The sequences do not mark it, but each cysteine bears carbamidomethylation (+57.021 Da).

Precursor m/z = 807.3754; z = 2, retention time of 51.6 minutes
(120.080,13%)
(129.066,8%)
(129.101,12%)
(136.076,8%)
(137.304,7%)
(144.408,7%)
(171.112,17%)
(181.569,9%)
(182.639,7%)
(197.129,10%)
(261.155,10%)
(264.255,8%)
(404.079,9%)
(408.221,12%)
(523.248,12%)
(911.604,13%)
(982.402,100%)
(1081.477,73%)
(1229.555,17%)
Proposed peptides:
#1 LGAGSFVNTEDDFNK (90%)
Modifications: none | Formula: C70H104N18O26 | Theoretical neutral mass: 1612.7369 Da | Precursor mass error: -0.4 ppm | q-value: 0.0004 | Observed mass: 1612.736 Da | Order taken from the database: L1-G2, A3-F6, N8-D11, N14-K15
Fragment matches:
120.080 F immonium
129.066 int GA
129.101 y1-H2O+
171.112 b2+
261.155 y2+
408.221 y3+
523.248 y4+
982.402 y8+
1081.477 y9+

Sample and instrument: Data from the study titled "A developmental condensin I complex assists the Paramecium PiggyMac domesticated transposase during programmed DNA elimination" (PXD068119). The biological source of the sample is Paramecium tetraurelia. Cleavage enzyme: trypsin. The experiment used timsTOF Pro 2 as its mass spectrometer.